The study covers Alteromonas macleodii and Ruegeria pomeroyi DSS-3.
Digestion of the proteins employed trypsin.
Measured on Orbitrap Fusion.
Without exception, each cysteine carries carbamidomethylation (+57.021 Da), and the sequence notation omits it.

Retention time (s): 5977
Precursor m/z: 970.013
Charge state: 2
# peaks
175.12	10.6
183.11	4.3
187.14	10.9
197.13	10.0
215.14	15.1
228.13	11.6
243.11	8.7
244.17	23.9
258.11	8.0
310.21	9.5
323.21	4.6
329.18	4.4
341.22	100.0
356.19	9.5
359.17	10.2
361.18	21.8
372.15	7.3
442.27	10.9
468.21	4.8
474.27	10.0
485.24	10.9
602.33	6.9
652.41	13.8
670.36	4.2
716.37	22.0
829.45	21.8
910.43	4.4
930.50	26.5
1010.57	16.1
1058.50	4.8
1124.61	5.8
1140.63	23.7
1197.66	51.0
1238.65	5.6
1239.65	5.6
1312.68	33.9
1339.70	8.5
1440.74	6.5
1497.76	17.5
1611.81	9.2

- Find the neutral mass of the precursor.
  1938.011 Da, found by subtracting 1.00728 from the m/z and multiplying the difference by 2.

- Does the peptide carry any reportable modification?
  No.

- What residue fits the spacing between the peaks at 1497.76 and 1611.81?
  They sit 114.05 apart, and that matches asparagine (N) (residue mass 114.04).

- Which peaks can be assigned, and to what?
  175.12 -> y1+; 361.18 -> y3+; 474.27 -> y4+; 602.33 -> y5+; 716.37 -> y6+; 829.45 -> y7+; 930.50 -> y8+; 1140.63 -> y10+; 1197.66 -> y11+; 1312.68 -> y12+; 1440.74 -> y13+; 1497.76 -> y14+; 1611.81 -> y15+; 215.14 -> b2+; 442.27 -> b4+; 197.13 -> b2-H2O+; 310.21 -> b3-H2O+; 187.14 -> a2+; 228.13 -> int. LN; 243.11 -> int. NQ; 329.18 -> int. TLN; 356.19 -> int. LNQ

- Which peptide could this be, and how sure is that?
  ITLNGQDGPLTLNQLGER
Confidence: 0.99
Also possible: none found

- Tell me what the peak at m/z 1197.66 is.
  The peak at m/z 1197.66 is the ion y11+, which here means the last 11 residues (GPLTLNQLGER), charge 1+.